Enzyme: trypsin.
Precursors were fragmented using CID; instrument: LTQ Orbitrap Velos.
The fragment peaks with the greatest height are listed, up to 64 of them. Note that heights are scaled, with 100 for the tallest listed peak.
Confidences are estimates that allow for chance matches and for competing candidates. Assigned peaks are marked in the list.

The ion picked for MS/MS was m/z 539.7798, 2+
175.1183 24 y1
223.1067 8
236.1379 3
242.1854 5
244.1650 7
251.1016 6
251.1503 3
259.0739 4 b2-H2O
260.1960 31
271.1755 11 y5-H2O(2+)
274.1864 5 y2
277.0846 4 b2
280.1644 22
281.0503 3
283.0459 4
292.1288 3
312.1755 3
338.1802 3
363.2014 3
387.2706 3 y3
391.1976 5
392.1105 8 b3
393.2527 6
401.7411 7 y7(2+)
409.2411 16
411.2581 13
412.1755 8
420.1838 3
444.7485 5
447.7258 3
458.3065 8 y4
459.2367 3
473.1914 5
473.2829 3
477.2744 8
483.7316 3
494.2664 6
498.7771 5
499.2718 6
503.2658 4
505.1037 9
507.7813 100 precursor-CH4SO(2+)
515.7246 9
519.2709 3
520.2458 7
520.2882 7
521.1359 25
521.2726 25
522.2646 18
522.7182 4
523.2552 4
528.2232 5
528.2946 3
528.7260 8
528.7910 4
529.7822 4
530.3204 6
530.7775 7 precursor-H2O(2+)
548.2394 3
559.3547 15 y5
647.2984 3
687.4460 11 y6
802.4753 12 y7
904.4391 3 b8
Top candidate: M(ox)EN(deam)KTAIVR
Estimated probability: 99%
Modified residues: oxidation on M1 and deamidation on N3; Bond coverage: 7 of 8; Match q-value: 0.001; Measured neutral mass: 1077.545 Da; Residues the ladder does not order: M1-E2